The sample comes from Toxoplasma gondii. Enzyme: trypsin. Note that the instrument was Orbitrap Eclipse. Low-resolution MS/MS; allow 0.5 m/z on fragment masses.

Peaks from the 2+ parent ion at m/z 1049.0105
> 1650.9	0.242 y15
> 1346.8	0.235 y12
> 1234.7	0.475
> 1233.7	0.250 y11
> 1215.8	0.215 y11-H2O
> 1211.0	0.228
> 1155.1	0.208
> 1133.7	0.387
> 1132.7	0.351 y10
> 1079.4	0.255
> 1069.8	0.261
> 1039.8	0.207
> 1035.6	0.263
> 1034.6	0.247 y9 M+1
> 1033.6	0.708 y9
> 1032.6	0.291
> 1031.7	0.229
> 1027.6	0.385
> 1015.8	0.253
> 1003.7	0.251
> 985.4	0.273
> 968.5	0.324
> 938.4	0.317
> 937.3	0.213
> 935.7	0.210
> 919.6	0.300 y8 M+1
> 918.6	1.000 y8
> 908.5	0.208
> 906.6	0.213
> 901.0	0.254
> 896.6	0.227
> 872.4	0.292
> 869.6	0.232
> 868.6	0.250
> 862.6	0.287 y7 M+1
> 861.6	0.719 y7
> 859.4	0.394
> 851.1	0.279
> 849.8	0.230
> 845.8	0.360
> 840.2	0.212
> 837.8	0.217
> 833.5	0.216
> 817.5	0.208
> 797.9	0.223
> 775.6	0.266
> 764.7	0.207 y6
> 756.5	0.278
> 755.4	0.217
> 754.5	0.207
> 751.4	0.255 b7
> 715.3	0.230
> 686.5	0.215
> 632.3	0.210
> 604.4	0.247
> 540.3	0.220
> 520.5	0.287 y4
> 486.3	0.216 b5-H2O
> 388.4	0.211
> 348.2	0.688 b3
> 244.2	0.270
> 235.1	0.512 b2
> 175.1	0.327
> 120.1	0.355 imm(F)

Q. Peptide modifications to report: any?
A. Yes, the peptide has carbamidomethylation on C6 and carbamidomethylation on C16.

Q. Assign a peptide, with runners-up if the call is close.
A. SFLVGC(+57.02)SLTVDGPPFC(+57.02)NVK - 99%